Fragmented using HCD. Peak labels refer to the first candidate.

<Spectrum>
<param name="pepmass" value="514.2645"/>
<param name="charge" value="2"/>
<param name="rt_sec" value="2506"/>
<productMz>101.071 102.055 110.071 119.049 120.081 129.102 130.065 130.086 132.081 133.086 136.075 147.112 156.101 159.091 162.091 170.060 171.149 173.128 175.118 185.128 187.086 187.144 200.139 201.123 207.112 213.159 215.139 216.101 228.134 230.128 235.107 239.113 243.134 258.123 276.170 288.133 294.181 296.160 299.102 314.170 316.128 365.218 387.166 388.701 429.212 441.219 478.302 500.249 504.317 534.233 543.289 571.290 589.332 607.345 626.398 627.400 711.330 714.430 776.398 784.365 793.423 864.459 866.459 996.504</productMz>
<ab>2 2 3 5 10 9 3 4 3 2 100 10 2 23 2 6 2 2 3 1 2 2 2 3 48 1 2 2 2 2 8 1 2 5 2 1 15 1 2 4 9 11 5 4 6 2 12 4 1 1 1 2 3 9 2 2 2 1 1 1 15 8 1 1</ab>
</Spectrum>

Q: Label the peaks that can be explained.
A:
136.075 → immonium Y
207.112 → a2
159.091 → immonium W
793.423 → y6
294.181 → y2
478.302 → y4
365.218 → y3
120.081 → immonium F
147.112 → y1
316.128 → internal-WE
607.345 → y5
129.102 → y1-H2O
235.107 → b2
864.459 → y7
429.212 → internal-WEL
258.123 → internal-AW
387.166 → internal-AWE
130.086 → y1-NH3
500.249 → internal-AWEL
314.170 → internal-ELA
388.701 → y6-NH3 2+
589.332 → y5-H2O
276.170 → y2-H2O
215.139 → internal-EL-CO
230.128 → internal-AW-CO
243.134 → internal-EL
102.055 → immonium E
296.160 → internal-ELA-H2O
185.128 → internal-LA
288.133 → internal-WE-CO
776.398 → y6-NH3

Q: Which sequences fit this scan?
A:
  YAWELAFK	99%

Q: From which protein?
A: Multidrug resistance-associated protein 1 (ABCC1, P33527), residues 518 to 525.

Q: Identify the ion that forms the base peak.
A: The peak at m/z 136.075 is the ion immonium Y, which here means the immonium ion of tyrosine.

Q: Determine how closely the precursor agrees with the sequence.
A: Taking 514.2660 as the calculated m/z, the error equals -2.9 ppm.

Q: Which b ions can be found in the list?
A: b2.